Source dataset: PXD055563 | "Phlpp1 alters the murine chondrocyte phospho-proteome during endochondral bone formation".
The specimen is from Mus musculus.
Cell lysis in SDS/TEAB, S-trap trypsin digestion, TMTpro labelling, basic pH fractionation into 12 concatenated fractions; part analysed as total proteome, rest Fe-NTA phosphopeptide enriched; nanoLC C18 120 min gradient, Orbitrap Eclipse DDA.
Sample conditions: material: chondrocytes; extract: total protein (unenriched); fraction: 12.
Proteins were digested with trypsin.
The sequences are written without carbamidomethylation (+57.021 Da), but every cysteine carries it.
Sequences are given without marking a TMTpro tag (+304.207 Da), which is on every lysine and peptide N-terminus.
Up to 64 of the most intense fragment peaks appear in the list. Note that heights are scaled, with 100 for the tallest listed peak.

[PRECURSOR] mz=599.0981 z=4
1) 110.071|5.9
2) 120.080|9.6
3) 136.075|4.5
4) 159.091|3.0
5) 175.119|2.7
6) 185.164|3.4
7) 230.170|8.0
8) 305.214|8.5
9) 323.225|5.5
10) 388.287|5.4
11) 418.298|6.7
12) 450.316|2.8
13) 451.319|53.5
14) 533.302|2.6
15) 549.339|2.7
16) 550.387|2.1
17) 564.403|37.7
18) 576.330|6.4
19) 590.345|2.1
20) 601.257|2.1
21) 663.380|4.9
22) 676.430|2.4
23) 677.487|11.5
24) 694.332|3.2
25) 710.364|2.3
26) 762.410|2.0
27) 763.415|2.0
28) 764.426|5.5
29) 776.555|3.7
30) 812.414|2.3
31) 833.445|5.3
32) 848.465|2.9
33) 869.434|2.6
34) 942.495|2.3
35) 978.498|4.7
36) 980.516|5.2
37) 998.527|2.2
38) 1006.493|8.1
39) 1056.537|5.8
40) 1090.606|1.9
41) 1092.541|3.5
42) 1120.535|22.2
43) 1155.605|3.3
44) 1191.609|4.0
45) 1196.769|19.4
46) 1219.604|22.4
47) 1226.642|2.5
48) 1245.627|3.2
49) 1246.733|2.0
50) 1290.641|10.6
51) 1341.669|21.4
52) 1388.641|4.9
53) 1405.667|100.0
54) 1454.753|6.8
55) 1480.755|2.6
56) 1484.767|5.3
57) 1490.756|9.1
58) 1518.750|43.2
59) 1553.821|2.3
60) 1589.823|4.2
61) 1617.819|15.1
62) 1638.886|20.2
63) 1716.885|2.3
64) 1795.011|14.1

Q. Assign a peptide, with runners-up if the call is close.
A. {"GTM[+15.9949]TTGHNVADLVVILK": "near certain, 99%"}

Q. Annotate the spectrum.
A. 451.319 (y1), 564.403 (y2), 677.487 (y3), 776.555 (y4), 812.414 (b5), 869.434 (b6), 1006.493 (b7), 1120.535 (b8), 1219.604 (b9), 1290.641 (b10), 1405.667 (b11), 1518.750 (b12), 1617.819 (b13), 1716.885 (b14), 942.495 (b7-CH4SO), 1056.537 (b8-CH4SO), 1155.605 (b9-CH4SO), 1226.642 (b10-CH4SO), 1341.669 (b11-CH4SO), 1388.641 (b11-NH3), 694.332 (b11-H2O(2+)), 1454.753 (b12-CH4SO), 1553.821 (b13-CH4SO), 978.498 (a7), 1092.541 (a8), 1191.609 (a9), 1490.756 (a12), 1589.823 (a13), 110.071 (Imm-H), 305.214 (cleaved tag)

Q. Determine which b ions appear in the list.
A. b5, b6, b7, b8, b9, b10, b11, b12, b13 and b14.

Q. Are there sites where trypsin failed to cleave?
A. None were missed.

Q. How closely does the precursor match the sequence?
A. A theoretical m/z of 599.0984 puts the error at -0.5 ppm.

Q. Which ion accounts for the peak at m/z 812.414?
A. m/z 812.414 is due to b5, that is, the first 5 residues (GTMTT), charge 1+.